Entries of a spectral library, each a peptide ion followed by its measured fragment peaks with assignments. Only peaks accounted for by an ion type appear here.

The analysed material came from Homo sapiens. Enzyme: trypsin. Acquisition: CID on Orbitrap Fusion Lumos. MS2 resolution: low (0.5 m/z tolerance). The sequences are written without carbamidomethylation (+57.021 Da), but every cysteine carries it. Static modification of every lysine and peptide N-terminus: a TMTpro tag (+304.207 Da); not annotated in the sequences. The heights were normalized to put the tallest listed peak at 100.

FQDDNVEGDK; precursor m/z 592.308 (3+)
add_peak(376.72, 22) [y4^2]
add_peak(451.38, 38) [y1]
add_peak(452.50, 5) [y1 iso1]
add_peak(462.75, 10) [b5^2]
add_peak(512.47, 100) [b6^2]
add_peak(552.31, 16) [a2]
add_peak(566.50, 19) [y2]
add_peak(577.12, 96) [b7^2]
add_peak(586.37, 17) [parent-H2O^3]
add_peak(605.41, 20) [b8^2 or y3-H2O]
add_peak(623.38, 38) [y3]
add_peak(624.41, 9) [y3 iso1]
add_peak(662.98, 21) [b9^2]
add_peak(752.35, 29) [y4]
add_peak(753.27, 12) [y4 iso1]
add_peak(810.36, 11) [b4]
add_peak(1023.59, 41) [b6]
add_peak(1024.78, 21) [b6 iso1]
Certainty: 99%